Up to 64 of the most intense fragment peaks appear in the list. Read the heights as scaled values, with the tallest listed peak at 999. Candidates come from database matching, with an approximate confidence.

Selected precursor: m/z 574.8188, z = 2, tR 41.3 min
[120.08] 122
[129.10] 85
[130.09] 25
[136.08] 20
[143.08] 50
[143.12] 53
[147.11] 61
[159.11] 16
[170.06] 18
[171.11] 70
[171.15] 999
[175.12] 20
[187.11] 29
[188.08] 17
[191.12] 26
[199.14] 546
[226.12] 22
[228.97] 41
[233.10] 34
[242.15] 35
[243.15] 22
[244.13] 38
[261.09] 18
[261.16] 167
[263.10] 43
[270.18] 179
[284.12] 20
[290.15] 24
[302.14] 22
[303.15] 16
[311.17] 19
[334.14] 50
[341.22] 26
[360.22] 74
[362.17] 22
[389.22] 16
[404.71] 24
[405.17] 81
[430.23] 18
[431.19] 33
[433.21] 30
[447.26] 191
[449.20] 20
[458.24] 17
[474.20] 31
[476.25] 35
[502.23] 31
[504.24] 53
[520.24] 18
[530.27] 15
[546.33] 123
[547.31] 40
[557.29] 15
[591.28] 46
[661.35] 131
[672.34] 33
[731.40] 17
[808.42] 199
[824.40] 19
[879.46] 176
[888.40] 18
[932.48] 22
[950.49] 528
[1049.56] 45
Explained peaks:
mz,ion
171.15,a(2)
199.14,b(2)
950.49,y(9)
808.42,y(7)
447.26,y(4)
270.18,b(3)
879.46,y(8)
261.16,y(2)
661.35,y(6)
546.33,y(5)
120.08,F immonium
129.10,y(1)-18
405.17,internal-AAFD
360.22,y(3)
171.11,internal-VA
147.11,y(1)
143.12,internal-VA-28
143.08,internal-AA
334.14,internal-AFD
1049.56,y(10)
263.10,internal-FD
244.13,y(2)-17
242.15,internal-VAA
433.21,internal-AFDV
187.11,internal-VS
341.22,b(4)
130.09,y(1)-17
404.71,y(7)^2
290.15,internal-AAF
243.15,y(2)-18
302.14,internal-DVS
932.48,y(9)-18
362.17,internal-FDV
284.12,internal-DVS-18
449.20,internal-FDVS
430.23,y(4)-17
389.22,internal-VAAF
159.11,internal-VS-28
Rank 1: VVAAFDVSVNK, 99%
Modifications: none | Molecular formula: C52H85N13O16 | Calculated monoisotopic mass: 1147.6237 Da | Error: -0.6 ppm | Intensity explained: 87% | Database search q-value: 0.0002 | Residues the ladder does not order: none

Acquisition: Conditions of this sample: organism: Metallosphaera javensis; material: whole cells; treatment: none (host monoculture). Protein digestion was performed with trypsin. The measurements used Orbitrap Exploris 480 as the mass spectrometer and HCD for fragmentation.